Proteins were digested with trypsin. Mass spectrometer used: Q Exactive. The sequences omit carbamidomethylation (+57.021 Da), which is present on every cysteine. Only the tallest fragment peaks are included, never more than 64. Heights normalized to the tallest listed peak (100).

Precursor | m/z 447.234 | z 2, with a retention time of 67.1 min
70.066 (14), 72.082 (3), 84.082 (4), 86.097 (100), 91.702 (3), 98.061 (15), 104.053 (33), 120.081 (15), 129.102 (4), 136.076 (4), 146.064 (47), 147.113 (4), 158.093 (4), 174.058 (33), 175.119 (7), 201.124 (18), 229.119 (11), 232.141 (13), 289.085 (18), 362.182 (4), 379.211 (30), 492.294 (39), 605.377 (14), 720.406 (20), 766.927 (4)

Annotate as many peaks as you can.
86.097 [L/I immonium], 104.053 [M immonium], 120.081 [F immonium], 146.064 [a1], 158.093 [y1-17], 174.058 [b1], 175.119 [y1], 201.124 [DL-28 internal], 229.119 [DL internal], 232.141 [y2], 289.085 [b2], 362.182 [y3-17], 379.211 [y3], 492.294 [y4], 605.377 [y5], 720.406 [y6]

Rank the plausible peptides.
[Acetyl]-MDLLFGR - almost certain, 99%

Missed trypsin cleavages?
Zero.

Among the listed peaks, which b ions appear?
b1 and b2.

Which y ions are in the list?
y1, y2, y3, y4, y5 and y6.